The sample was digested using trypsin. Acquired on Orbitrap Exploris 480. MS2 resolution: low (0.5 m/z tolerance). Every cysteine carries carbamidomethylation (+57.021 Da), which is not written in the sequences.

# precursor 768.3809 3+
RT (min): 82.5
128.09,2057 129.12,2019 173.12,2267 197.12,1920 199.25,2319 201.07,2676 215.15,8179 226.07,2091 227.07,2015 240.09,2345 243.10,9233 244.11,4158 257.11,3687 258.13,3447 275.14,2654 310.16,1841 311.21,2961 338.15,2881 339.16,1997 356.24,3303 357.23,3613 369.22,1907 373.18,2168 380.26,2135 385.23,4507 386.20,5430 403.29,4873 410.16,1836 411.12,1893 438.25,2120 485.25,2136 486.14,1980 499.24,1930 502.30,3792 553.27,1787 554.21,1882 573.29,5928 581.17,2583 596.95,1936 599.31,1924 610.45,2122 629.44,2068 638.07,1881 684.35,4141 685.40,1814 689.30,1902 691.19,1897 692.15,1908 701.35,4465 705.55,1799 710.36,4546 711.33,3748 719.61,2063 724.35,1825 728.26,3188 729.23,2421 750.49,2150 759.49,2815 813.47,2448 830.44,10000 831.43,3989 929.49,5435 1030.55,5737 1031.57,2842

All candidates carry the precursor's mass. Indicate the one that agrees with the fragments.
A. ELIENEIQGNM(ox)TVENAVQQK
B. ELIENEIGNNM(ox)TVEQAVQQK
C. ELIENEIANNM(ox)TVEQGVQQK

B fits best.

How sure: very high
Marked peaks:
y7: 830.44
b2: 243.10
a2: 215.15
y5: 573.29
y9: 1030.55
y8: 929.49
y3-17: 386.20
y3: 403.29
b6-18: 710.36
y3-18: 385.23
y6: 701.35
y7+i: 831.43
y4: 502.30
y2-18: 257.11
b3: 356.24
b6: 728.26
y9+i: 1031.57
y2: 275.14
a7 or y7-17: 813.47
b4: 485.25
b5: 599.31